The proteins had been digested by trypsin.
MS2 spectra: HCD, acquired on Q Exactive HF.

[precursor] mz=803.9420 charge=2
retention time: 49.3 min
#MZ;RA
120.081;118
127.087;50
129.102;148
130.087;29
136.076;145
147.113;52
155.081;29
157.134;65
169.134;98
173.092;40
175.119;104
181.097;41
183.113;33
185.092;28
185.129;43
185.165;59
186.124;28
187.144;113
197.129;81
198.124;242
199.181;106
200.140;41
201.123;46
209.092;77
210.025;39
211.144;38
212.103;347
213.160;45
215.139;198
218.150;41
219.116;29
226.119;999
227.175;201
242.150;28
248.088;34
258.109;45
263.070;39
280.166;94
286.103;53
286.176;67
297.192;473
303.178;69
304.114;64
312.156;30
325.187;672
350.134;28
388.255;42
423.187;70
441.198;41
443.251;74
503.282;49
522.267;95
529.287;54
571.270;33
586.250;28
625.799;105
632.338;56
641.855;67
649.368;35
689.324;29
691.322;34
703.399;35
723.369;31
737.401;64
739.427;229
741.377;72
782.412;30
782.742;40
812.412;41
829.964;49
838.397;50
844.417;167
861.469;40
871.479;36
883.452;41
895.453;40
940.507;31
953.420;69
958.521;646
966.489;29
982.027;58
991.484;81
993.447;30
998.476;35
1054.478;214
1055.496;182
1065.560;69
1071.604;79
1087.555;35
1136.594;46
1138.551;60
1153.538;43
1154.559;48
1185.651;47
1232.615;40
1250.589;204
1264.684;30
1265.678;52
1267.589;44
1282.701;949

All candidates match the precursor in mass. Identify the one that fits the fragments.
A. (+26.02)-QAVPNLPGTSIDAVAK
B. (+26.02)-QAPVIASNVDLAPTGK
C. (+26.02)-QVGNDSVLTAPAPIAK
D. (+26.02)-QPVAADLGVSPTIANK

Choice A ((+26.02)-QAVPNLPGTSIDAVAK).

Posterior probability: 0.90
Assigned peaks: 127.087 a1+, 129.102 y1-H2O+, 130.087 y1-NH3+, 147.113 y1+, 155.081 b1+, 169.134 internal VP-CO, 197.129 internal VP, 198.124 a2+, 200.140 y2-H2O+, 201.123 y2-NH3+, 209.092 b2-NH3+, 211.144 internal LP, 212.103 internal PN, 218.150 y2+, 226.119 b2+, 242.150 internal AVA, 297.192 a3+, 325.187 b3+, 388.255 y4+, 503.282 y5+, 571.270 internal PGTSID, 632.338 b6-NH3+, 641.855 y13++, 649.368 b6+, 703.399 y7+, 861.469 y9+, 940.507 y10-H2O+, 958.521 y10+, 1071.604 y11+, 1185.651 y12+, 1264.684 y13-H2O+, 1265.678 y13-NH3+, 1282.701 y13+